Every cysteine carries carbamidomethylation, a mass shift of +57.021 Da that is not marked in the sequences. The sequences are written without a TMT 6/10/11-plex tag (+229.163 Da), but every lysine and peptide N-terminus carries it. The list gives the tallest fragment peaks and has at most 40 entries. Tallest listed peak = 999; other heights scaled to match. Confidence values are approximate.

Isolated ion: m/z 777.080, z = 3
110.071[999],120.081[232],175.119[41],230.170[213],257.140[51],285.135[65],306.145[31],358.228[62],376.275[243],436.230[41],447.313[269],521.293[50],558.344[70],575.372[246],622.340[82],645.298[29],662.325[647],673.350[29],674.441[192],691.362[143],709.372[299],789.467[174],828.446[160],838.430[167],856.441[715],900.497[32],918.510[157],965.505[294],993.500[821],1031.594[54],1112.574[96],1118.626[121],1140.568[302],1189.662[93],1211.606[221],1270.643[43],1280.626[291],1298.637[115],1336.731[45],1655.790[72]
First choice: QYTSFHFASLEDVQAK
Confidence in the match: high, 99%
Other contenders: none
PTMs: only the fixed ones
Chemical formula: C101[13C]8H163N23[15N]2O31
Calculated mass: 2328.2156 Da
Bond coverage: 15 of 15
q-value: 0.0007
Protein match: Serpin B3 (SERPINB3, P29508)
Neutral mass: 2328.218 Da
Order not fixed by the main ion series: none
Ion assignments: 376.275 -> y1; 447.313 -> y2; 575.372 -> y3; 674.441 -> y4; 789.467 -> y5; 918.510 -> y6; 1031.594 -> y7; 1118.626 -> y8; 1189.662 -> y9; 1336.731 -> y10; 358.228 -> b1; 521.293 -> b2; 622.340 -> b3; 709.372 -> b4; 856.441 -> b5; 993.500 -> b6; 1140.568 -> b7; 1211.606 -> b8; 1298.637 -> b9; 1655.790 -> b12; 558.344 -> y3-NH3; 900.497 -> y6-H2O; 691.362 -> b4-H2O; 838.430 -> b5-H2O; 1280.626 -> b9-H2O; 828.446 -> a5; 965.505 -> a6; 1112.574 -> a7; 1270.643 -> a9; 257.140 -> internal FH-CO; 285.135 -> internal FH; 306.145 -> internal FAS; 110.071 -> immonium H; 120.081 -> immonium F; 230.170 -> intact tag

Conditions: In terms of species, the sample is from Homo sapiens. Recorded for this sample: material: esophageal biopsy; multiplexed: Barrett's esophagus, paired adjacent normal and non-Barrett's control biopsies. Digested with trypsin. Measured on Q Exactive HF-X. Where isotope peaks gave a fragment's charge, it was converted to its singly charged m/z.